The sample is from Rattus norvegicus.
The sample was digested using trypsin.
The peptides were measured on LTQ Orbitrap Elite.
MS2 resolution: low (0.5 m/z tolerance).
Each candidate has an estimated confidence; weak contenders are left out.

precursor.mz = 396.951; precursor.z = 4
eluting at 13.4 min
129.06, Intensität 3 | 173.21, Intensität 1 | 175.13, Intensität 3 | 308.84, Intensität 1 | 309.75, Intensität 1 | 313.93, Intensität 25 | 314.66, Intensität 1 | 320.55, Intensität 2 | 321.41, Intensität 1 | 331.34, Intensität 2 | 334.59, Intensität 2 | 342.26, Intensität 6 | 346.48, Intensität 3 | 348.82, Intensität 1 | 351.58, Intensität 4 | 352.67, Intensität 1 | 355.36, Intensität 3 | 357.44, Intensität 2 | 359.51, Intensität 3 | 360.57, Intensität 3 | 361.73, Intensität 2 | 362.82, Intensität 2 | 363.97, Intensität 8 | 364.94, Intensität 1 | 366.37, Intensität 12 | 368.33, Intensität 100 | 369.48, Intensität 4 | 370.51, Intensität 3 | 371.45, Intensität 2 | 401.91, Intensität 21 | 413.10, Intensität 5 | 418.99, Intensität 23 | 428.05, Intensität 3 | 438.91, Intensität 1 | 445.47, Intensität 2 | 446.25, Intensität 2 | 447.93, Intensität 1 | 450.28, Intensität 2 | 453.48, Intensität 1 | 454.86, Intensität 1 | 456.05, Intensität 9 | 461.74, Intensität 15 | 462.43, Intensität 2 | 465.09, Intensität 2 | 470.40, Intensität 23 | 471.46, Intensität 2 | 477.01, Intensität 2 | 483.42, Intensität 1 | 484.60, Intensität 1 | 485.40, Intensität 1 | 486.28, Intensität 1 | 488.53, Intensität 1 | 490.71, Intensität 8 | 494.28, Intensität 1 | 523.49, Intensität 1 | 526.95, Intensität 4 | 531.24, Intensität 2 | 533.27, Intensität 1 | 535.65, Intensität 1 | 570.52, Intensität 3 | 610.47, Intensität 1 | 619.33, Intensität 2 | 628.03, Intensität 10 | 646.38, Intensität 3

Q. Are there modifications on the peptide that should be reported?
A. Modifications to report: none.

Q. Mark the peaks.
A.
366.37,y6++
401.91,y7++ +A
470.40,y8++ +H
646.38,b6
628.03,y11++ or b12++

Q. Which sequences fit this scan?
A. DSKDSLHANTANRR
Confidence: high, 99%